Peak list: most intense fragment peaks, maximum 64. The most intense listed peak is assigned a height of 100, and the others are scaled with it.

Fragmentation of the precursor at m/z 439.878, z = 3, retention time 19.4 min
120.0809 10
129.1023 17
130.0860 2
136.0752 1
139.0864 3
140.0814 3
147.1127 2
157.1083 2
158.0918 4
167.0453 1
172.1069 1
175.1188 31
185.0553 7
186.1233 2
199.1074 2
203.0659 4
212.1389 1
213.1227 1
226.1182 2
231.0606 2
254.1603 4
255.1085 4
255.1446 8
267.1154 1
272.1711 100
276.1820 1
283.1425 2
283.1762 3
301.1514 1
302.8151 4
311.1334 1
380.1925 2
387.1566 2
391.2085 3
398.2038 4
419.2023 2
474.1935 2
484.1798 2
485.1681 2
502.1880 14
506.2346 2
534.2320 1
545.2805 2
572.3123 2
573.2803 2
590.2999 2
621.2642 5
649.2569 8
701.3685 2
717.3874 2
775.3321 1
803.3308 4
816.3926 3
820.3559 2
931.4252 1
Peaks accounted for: 120.0809: F immonium | 157.1083: y1-H2O+ | 158.0918: y1-NH3+ | 175.1188: y1+ | 186.1233: internal-GK | 203.0659: a2+ | 231.0606: b2+ | 254.1603: y2-H2O+ | 255.1446: y2-NH3+ | 272.1711: y2+ | 283.1762: internal-PGK | 301.1514: internal-GKD | 398.2038: internal-PGKD | 419.2023: internal-DRF | 474.1935: a4+ | 484.1798: b4-H2O+ | 502.1880: b4+ | 534.2320: internal-DDRF | 572.3123: y5+ | 621.2642: a5+ | 649.2569: b5+ | 775.3321: a7+ | 803.3308: b7+ | 931.4252: b8+
Best match: DDDRFPGKDPR
Est. probability: 98%
Chemical formula: C55H84N18O20 | Matched intensity: 73% | Backbone bonds with an ion: 8 of 10 | Source protein: 2,3-bisphosphoglycerate-dependent phosphoglycerate mutase (gpmA, B4EST0) | Protein's organism: Proteus mirabilis | Observed mass: 1316.612 Da | Order taken from the database: D3-R4

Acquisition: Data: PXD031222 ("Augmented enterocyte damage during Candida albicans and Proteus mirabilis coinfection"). Species in the dataset: Candida albicans and Proteus mirabilis HI4320. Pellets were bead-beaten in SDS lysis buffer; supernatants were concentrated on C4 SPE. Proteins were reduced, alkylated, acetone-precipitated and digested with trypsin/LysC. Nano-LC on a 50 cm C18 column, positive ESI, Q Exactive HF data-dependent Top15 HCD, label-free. Sample conditions: strain: HI4320; medium: KBM cell culture medium; treatment: none (unconditioned medium); time: 5 h. Protease: trypsin. Acquisition was done on Q Exactive HF.